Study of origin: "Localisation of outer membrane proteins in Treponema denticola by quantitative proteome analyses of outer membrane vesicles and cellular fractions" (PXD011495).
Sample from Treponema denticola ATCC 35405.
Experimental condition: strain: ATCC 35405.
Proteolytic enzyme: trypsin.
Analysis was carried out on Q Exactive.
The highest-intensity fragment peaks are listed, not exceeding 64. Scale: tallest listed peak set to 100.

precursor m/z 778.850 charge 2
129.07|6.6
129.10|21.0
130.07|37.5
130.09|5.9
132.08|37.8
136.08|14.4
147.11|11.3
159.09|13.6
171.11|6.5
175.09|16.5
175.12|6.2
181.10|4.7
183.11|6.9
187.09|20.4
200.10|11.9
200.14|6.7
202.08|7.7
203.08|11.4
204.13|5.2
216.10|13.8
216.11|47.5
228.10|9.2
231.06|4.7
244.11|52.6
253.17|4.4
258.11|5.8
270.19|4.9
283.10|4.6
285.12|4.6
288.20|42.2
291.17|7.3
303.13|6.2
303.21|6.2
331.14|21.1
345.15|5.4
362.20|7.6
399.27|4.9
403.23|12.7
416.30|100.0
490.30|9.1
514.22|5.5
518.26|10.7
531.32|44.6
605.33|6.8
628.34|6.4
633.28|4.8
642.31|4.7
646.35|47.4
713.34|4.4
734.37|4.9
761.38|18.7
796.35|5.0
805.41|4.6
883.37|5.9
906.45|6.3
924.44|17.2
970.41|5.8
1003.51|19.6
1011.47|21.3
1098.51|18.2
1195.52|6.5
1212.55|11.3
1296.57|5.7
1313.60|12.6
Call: GWTNSSYDDDIRK
How sure: firm
Modified residues: none | Chemical formula: C66H97N19O25 | Share of listed intensity explained: 58% | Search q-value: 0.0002 | Organism: Treponema denticola | Precursor neutral mass: 1555.685 Da | Residues the ladder does not order: G1-W2
Annotation: 147.11 is y1, 303.21 is y2, 416.30 is y3, 531.32 is y4, 646.35 is y5, 761.38 is y6, 924.44 is y7, 1011.47 is y8, 1098.51 is y9, 1212.55 is y10, 1313.60 is y11, 244.11 is b2, 345.15 is b3, 129.10 is y1-H2O, 130.09 is y1-NH3, 399.27 is y3-NH3, 628.34 is y5-H2O, 1195.52 is y10-NH3, 1296.57 is y11-NH3, 216.11 is a2, 202.08 is internal NS, 216.10 is internal TN, 231.06 is internal DD, 270.19 is internal IR, 285.12 is internal TNS-H2O, 303.13 is internal TNS, 136.08 is Imm-Y, 159.09 is Imm-W